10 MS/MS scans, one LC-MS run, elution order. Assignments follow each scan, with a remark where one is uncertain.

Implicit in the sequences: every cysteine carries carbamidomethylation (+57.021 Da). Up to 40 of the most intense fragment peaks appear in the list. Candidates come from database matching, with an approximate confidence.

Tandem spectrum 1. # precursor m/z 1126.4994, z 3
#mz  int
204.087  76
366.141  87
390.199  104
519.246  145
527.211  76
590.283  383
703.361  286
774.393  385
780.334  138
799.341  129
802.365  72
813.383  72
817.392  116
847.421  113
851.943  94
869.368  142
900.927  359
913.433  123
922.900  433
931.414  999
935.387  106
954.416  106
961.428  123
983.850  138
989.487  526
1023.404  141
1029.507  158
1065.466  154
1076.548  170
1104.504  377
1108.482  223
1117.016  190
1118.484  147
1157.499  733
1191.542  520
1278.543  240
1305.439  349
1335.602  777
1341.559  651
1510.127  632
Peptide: ATPSPAEEEEKETNPGDEQGSSDSQALAENEK with an M+3 precursor
Confidence: 0.70
Alternatives: ATPSPAEEEEKETN[Deamidated]PGDEQGSSDSQALAENEK with an M+2 precursor (0.15)
Deamidation and a 13C precursor both add about 1 Da.
Interpreted peaks for the leading candidate:
| m/z | ion |
|---|---|
| 390.199 | y3 |
| 519.246 | y4 |
| 590.283 | y5 |
| 703.361 | y6 |
| 774.393 | y7 |
| 989.487 | y9 |
| 1104.504 | y10 |
| 1191.542 | y11 |
| 1335.602 | y13 |
| 931.414 | y18^2 |
| 922.900 | y18-NH3^2 |
| 527.211 | int PGDEQ |

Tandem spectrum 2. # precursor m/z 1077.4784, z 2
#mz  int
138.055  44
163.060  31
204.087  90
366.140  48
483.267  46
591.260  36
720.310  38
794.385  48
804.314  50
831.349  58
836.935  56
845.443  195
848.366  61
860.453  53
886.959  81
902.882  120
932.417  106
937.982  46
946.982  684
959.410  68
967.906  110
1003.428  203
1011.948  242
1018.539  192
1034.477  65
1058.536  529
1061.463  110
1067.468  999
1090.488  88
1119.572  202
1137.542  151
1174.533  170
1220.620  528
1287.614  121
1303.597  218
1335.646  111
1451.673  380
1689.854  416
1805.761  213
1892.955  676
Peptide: EREEMEKELEQEEDEAK with an M+3 precursor
Confidence: 0.99
Interpreted peaks:
| m/z | ion |
|---|---|
| 591.260 | y5 |
| 720.310 | y6 |
| 848.366 | y7 |
| 1090.488 | y9 |
| 804.314 | b6 |
| 932.417 | b7 |
| 1061.463 | b8 |
| 1174.533 | b9 |
| 1303.597 | b10 |
| 902.882 | b14^2 |
| 831.349 | y7-NH3 |
| 959.410 | y8-H2O |
| 1067.468 | parent-NH3^2 |

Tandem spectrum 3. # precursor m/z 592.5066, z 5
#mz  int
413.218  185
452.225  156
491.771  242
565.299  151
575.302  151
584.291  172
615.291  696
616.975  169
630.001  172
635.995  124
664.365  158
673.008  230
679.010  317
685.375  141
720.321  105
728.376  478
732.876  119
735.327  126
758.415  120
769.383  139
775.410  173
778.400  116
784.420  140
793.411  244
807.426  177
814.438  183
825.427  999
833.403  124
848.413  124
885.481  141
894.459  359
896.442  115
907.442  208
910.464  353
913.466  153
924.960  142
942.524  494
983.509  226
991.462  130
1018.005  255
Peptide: SVHSHNIRPDKHELPASEVPLYYNR
Confidence: 0.90
Interpreted peaks:
| m/z | ion |
|---|---|
| 452.225 | y3 |
| 615.291 | y4 |
| 728.376 | y5 |
| 825.427 | y6 |
| 413.218 | y6^2 |
| 769.383 | b13^2 |
| 635.995 | b17^3 |
| 1018.005 | b18^2 |
| 679.010 | b18^3 |
| 913.466 | b8-H2O |

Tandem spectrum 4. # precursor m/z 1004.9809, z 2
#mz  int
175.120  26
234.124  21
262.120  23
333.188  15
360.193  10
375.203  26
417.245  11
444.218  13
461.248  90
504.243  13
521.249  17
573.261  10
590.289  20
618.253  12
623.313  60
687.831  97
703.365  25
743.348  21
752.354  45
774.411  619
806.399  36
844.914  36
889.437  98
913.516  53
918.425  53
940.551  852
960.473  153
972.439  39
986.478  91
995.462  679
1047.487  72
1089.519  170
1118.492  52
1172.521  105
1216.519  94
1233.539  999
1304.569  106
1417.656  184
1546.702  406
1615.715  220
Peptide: NFLEEEREADALEQGTR with an M+2 precursor
Confidence: 0.99
Interpreted peaks:
| m/z | ion |
|---|---|
| 175.120 | y1 |
| 333.188 | y3 |
| 461.248 | y4 |
| 590.289 | y5 |
| 703.365 | y6 |
| 774.411 | y7 |
| 889.437 | y8 |
| 960.473 | y9 |
| 1089.519 | y10 |
| 623.313 | y11^2 |
| 687.831 | y12^2 |
| 752.354 | y13^2 |
| 262.120 | b2 |
| 375.203 | b3 |
| 504.243 | b4 |
| 918.425 | b7 |
| 1047.487 | b8 |
| 1233.539 | b10 |
| 1304.569 | b11 |
| 1417.656 | b12 |
| 1546.702 | b13 |
| 444.218 | y4-NH3 |
| 573.261 | y5-NH3 |
| 743.348 | y13-H2O^2 |
| 1615.715 | y14-NH3 |
| 1216.519 | b10-NH3 |
| 234.124 | a2 |
| 995.462 | parent-NH3^2 |

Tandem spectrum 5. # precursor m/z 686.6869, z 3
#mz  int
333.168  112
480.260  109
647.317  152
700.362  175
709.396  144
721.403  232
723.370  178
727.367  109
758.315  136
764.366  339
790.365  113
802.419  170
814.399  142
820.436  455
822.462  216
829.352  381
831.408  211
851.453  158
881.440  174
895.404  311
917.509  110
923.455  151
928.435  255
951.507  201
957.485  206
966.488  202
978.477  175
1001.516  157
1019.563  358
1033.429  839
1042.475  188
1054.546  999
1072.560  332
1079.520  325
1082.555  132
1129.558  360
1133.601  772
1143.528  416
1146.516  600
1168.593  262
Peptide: LVAFSSGVENPHGVW[Dioxidation]AVTR
Confidence: 0.35
Interpreted peaks:
| m/z | ion |
|---|---|
| 820.436 | y7 |
| 1054.546 | y9 |
| 1168.593 | y10 |
| 727.367 | y13^2 |
| 814.399 | y15^2 |
| 923.455 | y17^2 |
| 647.317 | y5-NH3 |
| 802.419 | y7-H2O |

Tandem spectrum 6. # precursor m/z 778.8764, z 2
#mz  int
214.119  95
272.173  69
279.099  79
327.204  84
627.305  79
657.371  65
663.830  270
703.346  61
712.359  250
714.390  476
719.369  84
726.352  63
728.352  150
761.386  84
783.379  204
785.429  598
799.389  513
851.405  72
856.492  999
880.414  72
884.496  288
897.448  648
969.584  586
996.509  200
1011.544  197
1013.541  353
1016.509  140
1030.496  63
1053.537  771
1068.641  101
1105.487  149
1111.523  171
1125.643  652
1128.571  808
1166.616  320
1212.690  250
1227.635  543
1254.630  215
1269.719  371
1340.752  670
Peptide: DWENLVATHSMPR with an M+1 precursor
Confidence: 0.80
Interpreted peaks:
| m/z | ion |
|---|---|
| 272.173 | y2 |
| 627.305 | y5 |
| 728.352 | y6 |
| 799.389 | y7 |
| 1011.544 | y9 |
| 1254.630 | y11 |

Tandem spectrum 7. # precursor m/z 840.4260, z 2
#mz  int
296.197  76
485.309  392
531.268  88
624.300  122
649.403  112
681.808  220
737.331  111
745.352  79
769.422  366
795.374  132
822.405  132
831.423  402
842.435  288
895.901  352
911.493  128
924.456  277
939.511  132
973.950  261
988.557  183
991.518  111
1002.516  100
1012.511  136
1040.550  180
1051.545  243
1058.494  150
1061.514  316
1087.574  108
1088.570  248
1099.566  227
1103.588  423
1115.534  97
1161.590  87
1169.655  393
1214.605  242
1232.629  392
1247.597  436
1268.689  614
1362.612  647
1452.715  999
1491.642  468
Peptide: QVGYEDQW[Dioxidation]LQLLR
Confidence: 0.35
Interpreted peaks:
| m/z | ion |
|---|---|
| 988.557 | y7 |
| 1103.588 | y8 |
| 1232.629 | y9 |
| 1452.715 | y11 |
| 1214.605 | y9-H2O |
| 831.423 | parent-H2O^2 |

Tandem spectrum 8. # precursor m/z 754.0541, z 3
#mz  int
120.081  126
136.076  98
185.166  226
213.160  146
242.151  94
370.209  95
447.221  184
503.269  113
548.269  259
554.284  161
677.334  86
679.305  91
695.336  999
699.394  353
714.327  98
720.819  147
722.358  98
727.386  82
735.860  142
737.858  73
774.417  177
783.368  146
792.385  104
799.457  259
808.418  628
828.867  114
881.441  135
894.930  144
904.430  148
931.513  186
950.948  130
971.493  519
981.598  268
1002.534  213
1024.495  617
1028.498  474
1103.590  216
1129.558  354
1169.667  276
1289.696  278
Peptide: VILQQIVDAETGYLFTNDAK + a sodium ion in place of a proton (+21.982 Da) (site open)
Confidence: 0.90
Interpreted peaks:
| m/z | ion |
|---|---|
| 447.221 | y4 |
| 548.269 | y5 |
| 695.336 | y6 |
| 808.418 | y7 |
| 971.493 | y8 |
| 1028.498 | y9 |
| 1129.558 | y10 |
| 783.368 | y14^2 |
| 1024.495 | y18^2 |
| 213.160 | b2 |
| 931.513 | b8 |
| 1289.696 | b12 |
| 677.334 | y6-H2O |
| 894.930 | y16-H2O^2 |
| 185.166 | a2 |
| 242.151 | int LQ |
| 370.209 | int LQQ |
| 120.081 | immonium F |
| 136.076 | immonium Y |

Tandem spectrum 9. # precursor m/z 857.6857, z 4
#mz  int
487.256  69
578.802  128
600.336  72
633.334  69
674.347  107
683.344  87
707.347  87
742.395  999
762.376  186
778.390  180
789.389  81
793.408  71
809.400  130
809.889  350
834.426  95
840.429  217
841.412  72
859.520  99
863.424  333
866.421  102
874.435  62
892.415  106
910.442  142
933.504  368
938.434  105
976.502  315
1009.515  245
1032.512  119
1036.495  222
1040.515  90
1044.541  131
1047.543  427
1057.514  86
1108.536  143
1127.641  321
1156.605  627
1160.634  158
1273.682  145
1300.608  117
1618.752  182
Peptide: no reliable match

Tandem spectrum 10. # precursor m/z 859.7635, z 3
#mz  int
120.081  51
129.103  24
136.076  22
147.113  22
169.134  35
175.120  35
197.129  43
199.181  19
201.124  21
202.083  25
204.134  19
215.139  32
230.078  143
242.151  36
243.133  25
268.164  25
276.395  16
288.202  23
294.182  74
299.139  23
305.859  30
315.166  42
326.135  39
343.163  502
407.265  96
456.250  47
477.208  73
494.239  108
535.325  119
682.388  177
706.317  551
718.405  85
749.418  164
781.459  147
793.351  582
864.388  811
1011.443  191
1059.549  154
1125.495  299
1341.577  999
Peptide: NDILPPVIQFVSENFASPDW[Dioxidation]TR
Confidence: 0.85
Interpreted peaks:
| m/z | ion |
|---|---|
| 175.120 | y1 |
| 494.239 | y3 |
| 706.317 | y5 |
| 793.351 | y6 |
| 864.388 | y7 |
| 1125.495 | y9 |
| 1341.577 | y11 |
| 230.078 | b2 |
| 343.163 | b3 |
| 456.250 | b4 |
| 749.418 | b7 |
| 477.208 | y3-NH3 |
| 326.135 | b3-NH3 |
| 202.083 | a2 |
| 315.166 | a3 |
| 169.134 | int PV-CO |
| 197.129 | int PV |
| 242.151 | int IQ |
| 294.182 | int PPV |
| 407.265 | int LPPV |
| 535.325 | int PPVIQ |
| 120.081 | immonium F |

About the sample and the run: The study's record names Homo sapiens and Toxoplasma gondii RH. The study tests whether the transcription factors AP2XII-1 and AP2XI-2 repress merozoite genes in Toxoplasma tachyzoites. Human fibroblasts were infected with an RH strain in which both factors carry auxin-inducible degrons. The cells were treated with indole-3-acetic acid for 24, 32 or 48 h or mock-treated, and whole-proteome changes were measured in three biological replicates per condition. Recorded for this sample: strain: RH AP2XII-1 mAID / AP2XI-2 mAID; material: infected human foreskin fibroblast cells; genotype: AP2XII-1 and AP2XI-2 conditional double knockdown (auxin-inducible degron); treatment: indole-3-acetic acid (AP2 depletion); time: 48 h; medium: DMEM with 10% fetal bovine serum. Protease for the digest: trypsin. Spectra were acquired on Q Exactive HF.